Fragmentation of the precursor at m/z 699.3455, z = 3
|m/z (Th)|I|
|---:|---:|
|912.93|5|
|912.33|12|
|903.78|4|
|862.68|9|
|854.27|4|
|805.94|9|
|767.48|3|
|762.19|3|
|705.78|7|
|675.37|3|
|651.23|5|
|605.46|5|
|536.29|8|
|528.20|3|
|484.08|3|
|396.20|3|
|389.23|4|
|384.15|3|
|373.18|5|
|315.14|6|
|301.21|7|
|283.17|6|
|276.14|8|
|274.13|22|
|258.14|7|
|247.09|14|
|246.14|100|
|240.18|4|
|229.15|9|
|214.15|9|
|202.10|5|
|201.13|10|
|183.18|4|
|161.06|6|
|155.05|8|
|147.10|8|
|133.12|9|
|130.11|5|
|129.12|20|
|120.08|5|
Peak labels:
120.08	immonium F
129.12	y_1-H2O+
133.12	a_1+
147.10	y_1+
246.14	a_2+
258.14	y_2-H2O+
274.13	b_2+
276.14	y_2+
373.18	b_3+
389.23	y_3+
536.29	y_4+
605.46	y_10++
651.23	y_5+
862.68	y_15++
912.33	y_16++
Matches: {"C(+57.02)IVNSISLKEGEDDFLEK": "99%"}
Modifications: carbamidomethylation on C1; Molecular formula: C90H146N22O33S; Mass error: +0.2 ppm; Share of listed intensity explained: 61%; Bond coverage: 8 of 17; Measured neutral mass: 2095.015 Da; Order not fixed by the main ion series: C1-I2, N4-L8, K9-D13

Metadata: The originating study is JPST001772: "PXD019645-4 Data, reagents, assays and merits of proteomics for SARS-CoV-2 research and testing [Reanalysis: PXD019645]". For digestion, trypsin was used. These spectra were measured on Orbitrap Fusion Lumos. Expect fragment mass errors of up to 0.5 m/z.